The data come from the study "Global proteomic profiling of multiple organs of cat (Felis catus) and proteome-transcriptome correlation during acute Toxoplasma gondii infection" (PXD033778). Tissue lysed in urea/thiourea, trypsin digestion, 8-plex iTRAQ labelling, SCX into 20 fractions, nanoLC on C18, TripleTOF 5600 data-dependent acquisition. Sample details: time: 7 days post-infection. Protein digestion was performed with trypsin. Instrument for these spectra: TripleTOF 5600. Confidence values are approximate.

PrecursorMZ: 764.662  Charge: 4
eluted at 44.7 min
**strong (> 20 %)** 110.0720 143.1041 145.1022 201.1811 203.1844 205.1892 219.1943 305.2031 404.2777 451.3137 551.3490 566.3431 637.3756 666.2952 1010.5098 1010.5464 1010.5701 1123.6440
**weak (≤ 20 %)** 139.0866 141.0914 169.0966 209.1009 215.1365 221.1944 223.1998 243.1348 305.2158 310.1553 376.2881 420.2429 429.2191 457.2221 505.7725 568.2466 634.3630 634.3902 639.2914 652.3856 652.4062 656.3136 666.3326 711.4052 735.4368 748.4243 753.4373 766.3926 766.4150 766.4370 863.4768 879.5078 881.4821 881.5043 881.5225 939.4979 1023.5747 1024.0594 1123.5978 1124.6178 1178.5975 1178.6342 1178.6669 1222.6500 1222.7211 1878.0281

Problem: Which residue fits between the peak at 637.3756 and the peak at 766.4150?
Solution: A gap of 129.0394 fits glutamate (E), residue mass 129.0426.

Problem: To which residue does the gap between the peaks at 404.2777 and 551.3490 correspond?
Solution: The gap is 147.0713, which matches phenylalanine (F), residue mass 147.0684.

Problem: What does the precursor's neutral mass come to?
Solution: 3054.619 Da. Working: subtract the proton mass 1.00728 from the m/z, then multiply by 4.

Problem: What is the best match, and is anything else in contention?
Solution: (itraq8)-VFTTQELVQAFTHAPAMLEADK(itraq8) (99%)

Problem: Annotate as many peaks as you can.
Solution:
H immonium: 110.07
internal-AP: 169.10
internal-HA: 209.10
internal-EL-CO: 215.14
internal-EL: 243.13
a1: 376.29
b1: 404.28
y1: 451.31
y6^2+: 505.77
b2: 551.35
y2: 566.34
b3-H2O: 634.39
y3: 637.38
b3: 652.41
b4-H2O: 735.44
y4-H2O: 748.42
b4: 753.44
y4: 766.42
b5-H2O: 863.48
y5: 879.51
b5: 881.50
b14^2+: 939.50
b6: 1010.55
b7: 1123.64
y8: 1178.63
b8: 1222.72
b14: 1878.03